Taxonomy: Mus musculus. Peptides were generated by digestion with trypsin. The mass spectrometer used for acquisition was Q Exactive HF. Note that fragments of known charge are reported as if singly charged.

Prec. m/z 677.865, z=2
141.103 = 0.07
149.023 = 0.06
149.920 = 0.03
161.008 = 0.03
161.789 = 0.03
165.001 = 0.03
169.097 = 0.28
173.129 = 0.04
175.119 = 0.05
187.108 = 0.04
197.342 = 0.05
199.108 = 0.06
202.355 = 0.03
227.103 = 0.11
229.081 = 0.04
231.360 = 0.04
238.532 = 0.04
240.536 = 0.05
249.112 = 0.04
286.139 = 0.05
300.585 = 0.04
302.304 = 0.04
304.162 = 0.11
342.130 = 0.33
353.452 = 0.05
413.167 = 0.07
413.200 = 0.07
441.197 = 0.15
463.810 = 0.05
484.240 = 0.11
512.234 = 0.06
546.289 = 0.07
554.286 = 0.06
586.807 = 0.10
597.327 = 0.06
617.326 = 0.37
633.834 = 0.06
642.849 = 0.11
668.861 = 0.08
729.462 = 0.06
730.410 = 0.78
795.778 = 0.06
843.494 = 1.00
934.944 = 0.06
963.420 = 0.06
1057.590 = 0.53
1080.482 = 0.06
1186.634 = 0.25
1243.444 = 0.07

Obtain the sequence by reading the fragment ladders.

The precursor at m/z 677.865, charge 2+, has a neutral mass of 1353.715 Da.

y ions, from the C-terminus, starting at water plus a proton (19.018):
y1 175.119: +156.101 = R
y2 304.162: +129.043 = E
y4 546.289: +242.127 = possibly E + L/I, or K + N
y5 617.326: +71.037 = A
y6 730.410: +113.084 = L/I
y7 843.494: +113.084 = L/I
y9 1057.590: +214.096 = possibly D + V
y10 1186.634: +129.044 = E
Final y -> MH+: 168.09 = possibly A + P

b fragments, read from the N-terminus, starting with one proton (1.007):
b2 169.097: +168.090 = possibly A + P
b4 413.167: +244.070 = possibly D + E, or M(+15.99) + P
b5 512.234: +99.067 = V

Between the cleavages of b 413.167 and y 1057.590, by the precursor mass: 115.03 = D

Partial sequence: [gap 168.090]EDVLLA[gap 242.127]ER. Any L could be I.

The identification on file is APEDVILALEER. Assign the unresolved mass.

AP weighs 168.090, for the gap of 168.090.
LE weighs 242.127, for the gap of 242.127.
Total: 1353.714 Da calculated, 1353.715 Da from the precursor.

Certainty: 0.99
What each peak is:
- 843.494: y7
- 730.410: y6
- 1057.590: y9
- 617.326: y5
- 342.130: int(PED)
- 169.097: b2
- 1186.634: y10
- 441.197: int(PEDV)
- 484.240: a5
- 304.162: y2
- 227.103: int(PE)
- 668.861: parent-H2O²⁺
- 141.103: a2
- 546.289: y4
- 413.167: b4
- 554.286: int(PEDVI)
- 512.234: b5
- 199.108: int(PE-CO)
- 633.834: y11-NH3²⁺
- 175.119: y1